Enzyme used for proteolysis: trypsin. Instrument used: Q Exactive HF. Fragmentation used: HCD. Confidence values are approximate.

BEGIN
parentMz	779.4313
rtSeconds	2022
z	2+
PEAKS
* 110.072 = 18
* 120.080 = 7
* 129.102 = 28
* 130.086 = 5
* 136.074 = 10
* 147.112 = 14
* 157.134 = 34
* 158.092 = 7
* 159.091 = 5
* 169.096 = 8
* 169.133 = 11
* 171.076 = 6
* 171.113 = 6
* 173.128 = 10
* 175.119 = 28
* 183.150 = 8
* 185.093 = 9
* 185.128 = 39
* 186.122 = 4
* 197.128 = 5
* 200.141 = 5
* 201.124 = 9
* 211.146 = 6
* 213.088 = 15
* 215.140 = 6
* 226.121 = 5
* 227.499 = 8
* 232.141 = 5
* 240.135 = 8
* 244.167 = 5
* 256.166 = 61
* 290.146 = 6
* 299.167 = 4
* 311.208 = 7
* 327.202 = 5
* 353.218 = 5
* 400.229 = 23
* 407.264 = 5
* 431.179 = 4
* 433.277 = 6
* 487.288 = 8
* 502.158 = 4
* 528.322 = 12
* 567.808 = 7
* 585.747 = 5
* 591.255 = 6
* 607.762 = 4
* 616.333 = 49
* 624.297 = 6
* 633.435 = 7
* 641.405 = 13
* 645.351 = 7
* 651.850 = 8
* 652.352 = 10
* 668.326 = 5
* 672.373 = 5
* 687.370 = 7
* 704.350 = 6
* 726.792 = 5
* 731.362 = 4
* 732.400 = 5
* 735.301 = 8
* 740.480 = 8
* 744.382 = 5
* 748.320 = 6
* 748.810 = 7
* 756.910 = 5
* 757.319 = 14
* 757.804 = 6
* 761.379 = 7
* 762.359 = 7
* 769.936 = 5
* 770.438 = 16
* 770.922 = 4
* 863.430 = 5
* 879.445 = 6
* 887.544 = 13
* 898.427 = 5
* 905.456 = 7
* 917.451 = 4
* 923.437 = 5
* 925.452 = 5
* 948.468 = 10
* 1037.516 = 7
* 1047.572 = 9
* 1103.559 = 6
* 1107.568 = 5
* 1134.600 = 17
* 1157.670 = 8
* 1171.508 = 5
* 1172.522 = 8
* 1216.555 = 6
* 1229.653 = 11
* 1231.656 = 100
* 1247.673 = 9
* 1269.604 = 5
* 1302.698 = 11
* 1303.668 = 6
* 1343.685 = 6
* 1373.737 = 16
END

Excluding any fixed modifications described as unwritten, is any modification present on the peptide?
Yes, it carries carbamidomethylation on C7.

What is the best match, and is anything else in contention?
AIAAPSC[Carbamidomethyl]FVLKPQR
Conf.: 0.99

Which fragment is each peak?
y10	1231.66
b3	256.17
y10++	616.33
b2	185.13
a2	157.13
y1	175.12
y3	400.23
y9	1134.60
y12	1373.74
y5	641.41
y7	887.54
y4	528.32
y11	1302.70
y11++ isotope	652.35
y8	1047.57
int PS	185.09
y11++	651.85
int AAP	240.14
y6	740.48
int AP	169.10
y12++	687.37
y1-NH3	158.09
y9++	567.81
immonium F	120.08
int PSC[Carbamidomethyl]FV	591.26
int IAAP	353.22
b4	327.20
parent-NH3++	770.92
b9	917.45

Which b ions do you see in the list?
b2, b3, b4 and b9.

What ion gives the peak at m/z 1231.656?
The peak at m/z 1231.656 is the ion y10, which here means the last 10 residues (PSCFVLKPQR), charge 1+.

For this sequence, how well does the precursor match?
Computed m/z 779.4321, giving -1.1 ppm error.

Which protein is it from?
Glutathione synthetase (GSS, Q5EAC2), residues 354 to 367.